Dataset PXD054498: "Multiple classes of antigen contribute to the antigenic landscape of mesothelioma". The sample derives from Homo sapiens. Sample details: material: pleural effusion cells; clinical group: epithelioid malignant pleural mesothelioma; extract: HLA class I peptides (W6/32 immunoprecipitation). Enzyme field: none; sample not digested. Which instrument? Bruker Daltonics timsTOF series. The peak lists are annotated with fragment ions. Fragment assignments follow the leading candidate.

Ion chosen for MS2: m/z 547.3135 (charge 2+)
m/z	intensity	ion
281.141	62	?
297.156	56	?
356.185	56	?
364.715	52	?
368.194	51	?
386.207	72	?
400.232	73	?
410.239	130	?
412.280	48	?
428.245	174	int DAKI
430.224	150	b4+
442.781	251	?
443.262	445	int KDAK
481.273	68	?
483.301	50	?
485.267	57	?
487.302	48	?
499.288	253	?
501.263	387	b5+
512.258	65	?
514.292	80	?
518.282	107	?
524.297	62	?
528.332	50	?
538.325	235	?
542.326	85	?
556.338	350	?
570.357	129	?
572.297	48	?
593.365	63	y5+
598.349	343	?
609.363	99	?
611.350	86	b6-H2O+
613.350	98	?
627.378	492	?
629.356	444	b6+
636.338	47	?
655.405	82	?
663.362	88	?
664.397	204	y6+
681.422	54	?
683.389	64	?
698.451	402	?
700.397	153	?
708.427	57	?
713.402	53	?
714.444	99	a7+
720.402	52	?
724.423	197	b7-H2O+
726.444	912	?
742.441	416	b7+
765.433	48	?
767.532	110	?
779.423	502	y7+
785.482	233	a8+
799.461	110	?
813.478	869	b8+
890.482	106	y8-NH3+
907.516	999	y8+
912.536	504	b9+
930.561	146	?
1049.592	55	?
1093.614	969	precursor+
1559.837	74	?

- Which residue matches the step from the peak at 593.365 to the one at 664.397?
  The separation is 71.032, consistent with alanine (A) at residue mass 71.037.

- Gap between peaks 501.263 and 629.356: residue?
  The step is 128.093; lysine (K) has residue mass 128.095 and matches it.

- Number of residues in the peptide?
  10 residues long.

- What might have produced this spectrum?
  SVKDAKIAVY (99%)

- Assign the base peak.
  m/z 907.516 represents y8+, namely the last 8 residues (KDAKIAVY), charge 1+.

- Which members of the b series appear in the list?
  b4, b5, b6, b7, b8 and b9.